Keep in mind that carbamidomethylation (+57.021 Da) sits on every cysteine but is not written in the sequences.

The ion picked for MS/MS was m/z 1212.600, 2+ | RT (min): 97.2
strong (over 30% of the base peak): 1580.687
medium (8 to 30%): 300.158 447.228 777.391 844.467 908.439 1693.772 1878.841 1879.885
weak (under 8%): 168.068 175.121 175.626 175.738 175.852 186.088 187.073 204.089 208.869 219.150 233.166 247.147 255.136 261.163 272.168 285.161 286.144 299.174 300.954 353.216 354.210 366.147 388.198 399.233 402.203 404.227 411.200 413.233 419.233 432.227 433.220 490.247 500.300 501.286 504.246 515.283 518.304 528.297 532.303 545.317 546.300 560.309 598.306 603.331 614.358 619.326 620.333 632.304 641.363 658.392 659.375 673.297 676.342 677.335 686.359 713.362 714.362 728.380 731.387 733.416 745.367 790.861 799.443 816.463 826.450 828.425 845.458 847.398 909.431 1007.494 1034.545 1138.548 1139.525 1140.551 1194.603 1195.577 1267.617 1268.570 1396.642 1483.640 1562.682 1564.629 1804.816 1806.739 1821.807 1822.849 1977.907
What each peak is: {"175.12": "y_1", "186.09": "int. GQ", "187.07": "b_2", "219.15": "int. FV-CO", "233.17": "int. LF-CO", "247.15": "int. FV", "261.16": "int. LF", "272.17": "a_3", "299.17": "int. GQL", "300.16": "b_3", "404.23": "y_4", "419.23": "a_4", "432.23": "int. FVGQ", "447.23": "b_4", "518.30": "a_5", "546.30": "b_5", "619.33": "y_6", "676.34": "y_7", "713.36": "b_7-H2O", "714.36": "b_7-NH3", "731.39": "b_7", "777.39": "y_8", "790.86": "y_15++", "816.46": "a_8", "826.45": "b_8-H2O", "844.47": "b_8", "847.40": "y_16++", "908.44": "y_9", "1007.49": "y_10", "1138.55": "y_11", "1140.55": "b_11-NH3", "1396.64": "y_13", "1483.64": "y_14", "1562.68": "y_15-H2O", "1580.69": "y_15", "1693.77": "y_16", "1804.82": "y_17-NH3", "1878.84": "y_18", "1977.91": "y_19"}
Peptide: GELFVGQLPSEEMVMTGSQGATR
Estimated confidence: high, 99%
PTMs: none; Matched intensity: 67%; Backbone bonds with an ion: 16 of 22; Order taken from the database: G1-E2, G6-Q7, S18-Q19, G20-T22

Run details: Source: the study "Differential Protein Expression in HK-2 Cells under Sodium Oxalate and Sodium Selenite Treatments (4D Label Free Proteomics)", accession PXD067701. The origin of the sample is Homo sapiens. Sample conditions: strain: HK-2; material: cells. The protease used was trypsin. MS/MS on Q Exactive, fragmentation by HCD.